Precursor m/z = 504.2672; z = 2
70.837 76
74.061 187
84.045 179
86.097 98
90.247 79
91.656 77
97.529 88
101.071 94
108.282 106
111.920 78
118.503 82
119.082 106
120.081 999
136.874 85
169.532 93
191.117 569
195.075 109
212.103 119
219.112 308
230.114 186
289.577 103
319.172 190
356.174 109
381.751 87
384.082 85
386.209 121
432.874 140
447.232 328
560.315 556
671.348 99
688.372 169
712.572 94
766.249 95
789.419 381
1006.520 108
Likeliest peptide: FATQLQSGR 0.99
PTMs: none
Elemental formula: C43H70N14O14
Calculated mass: 1006.5196 Da
Precursor error: +0.3 ppm
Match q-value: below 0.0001
Residues whose order the peaks leave open: F1-A2, S7-R9
Annotated peaks: immonium T (74.061); immonium Q-NH3 (84.045); immonium L/I (86.097); immonium Q (101.071); immonium F (120.081); a2 (191.117); TQ-H2O internal (212.103); b2 (219.112); TQ internal (230.114); y3 (319.172); y7-H2O^2 (386.209); y4 (447.232); y5 (560.315); b6-H2O (671.348); y6 (688.372); y7 (789.419)

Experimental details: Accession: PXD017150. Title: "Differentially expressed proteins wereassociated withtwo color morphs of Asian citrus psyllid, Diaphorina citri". Taxon: Diaphorina citri. Proteolysis: trypsin. Acquired on Q Exactive.